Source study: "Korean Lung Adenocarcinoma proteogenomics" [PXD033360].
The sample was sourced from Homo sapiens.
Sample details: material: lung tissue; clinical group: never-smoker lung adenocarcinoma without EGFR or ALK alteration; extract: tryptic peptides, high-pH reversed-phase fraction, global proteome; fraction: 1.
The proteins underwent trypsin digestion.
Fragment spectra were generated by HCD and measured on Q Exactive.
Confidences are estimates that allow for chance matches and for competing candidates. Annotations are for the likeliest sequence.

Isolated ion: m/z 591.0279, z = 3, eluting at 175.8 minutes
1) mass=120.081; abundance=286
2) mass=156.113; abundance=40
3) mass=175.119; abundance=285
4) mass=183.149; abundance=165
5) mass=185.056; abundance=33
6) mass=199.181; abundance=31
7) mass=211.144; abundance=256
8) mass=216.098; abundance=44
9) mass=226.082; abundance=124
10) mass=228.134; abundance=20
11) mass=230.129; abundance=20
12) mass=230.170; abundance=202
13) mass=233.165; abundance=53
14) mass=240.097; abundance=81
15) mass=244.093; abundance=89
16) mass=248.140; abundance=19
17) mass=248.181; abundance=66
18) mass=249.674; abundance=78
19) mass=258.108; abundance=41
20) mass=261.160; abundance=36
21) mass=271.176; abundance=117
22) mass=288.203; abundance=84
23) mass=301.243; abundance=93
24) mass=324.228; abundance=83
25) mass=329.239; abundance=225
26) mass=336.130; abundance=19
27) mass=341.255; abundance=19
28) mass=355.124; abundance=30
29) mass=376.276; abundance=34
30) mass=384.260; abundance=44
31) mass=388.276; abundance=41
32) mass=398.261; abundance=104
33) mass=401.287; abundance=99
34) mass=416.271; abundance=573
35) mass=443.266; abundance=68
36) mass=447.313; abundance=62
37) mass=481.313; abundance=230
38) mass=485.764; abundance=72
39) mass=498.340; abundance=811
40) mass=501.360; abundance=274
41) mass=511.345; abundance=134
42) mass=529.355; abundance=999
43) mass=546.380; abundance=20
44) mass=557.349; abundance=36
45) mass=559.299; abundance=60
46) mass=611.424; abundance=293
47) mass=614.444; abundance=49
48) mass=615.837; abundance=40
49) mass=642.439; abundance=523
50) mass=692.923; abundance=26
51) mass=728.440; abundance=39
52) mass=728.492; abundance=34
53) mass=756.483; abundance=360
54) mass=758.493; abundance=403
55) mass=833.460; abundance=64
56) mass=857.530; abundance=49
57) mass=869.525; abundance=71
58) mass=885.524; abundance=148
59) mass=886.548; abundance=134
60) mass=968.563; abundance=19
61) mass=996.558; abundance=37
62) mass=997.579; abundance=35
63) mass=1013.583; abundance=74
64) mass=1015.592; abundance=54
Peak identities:
175.119 → y1
288.203 → y2
401.287 → y3
498.340 → y4
249.674 → y4++
611.424 → y5
758.493 → y6
886.548 → y7
1015.592 → y8
329.239 → b1
416.271 → b2
529.355 → b3
642.439 → b4
756.483 → b5
885.524 → b6
1013.583 → b7
271.176 → y2-NH3
384.260 → y3-NH3
481.313 → y4-NH3
869.525 → y7-NH3
997.579 → y8-H2O
398.261 → b2-H2O
511.345 → b3-H2O
996.558 → b7-NH3
301.243 → a1
388.276 → a2
501.360 → a3
614.444 → a4
728.492 → a5
857.530 → a6
183.149 → internal LP-CO
211.144 → internal LP
216.098 → internal NE-CO
226.082 → internal NE-H2O
228.134 → internal LN
233.165 → internal FL-CO
240.097 → internal EQ-H2O
244.093 → internal NE
258.108 → internal EQ
261.160 → internal FL
324.228 → internal LPL
120.081 → Imm-F
230.170 → cleaved tag
Interpretation: (tmt)-VSLLNEQFLPLIR
Assignment confidence: secure
Calculated monoisotopic mass: 1770.0606 Da; Intensity explained: 91%; Cleavages seen: 12 of 12; Species: Homo sapiens; Residues the ladder does not order: none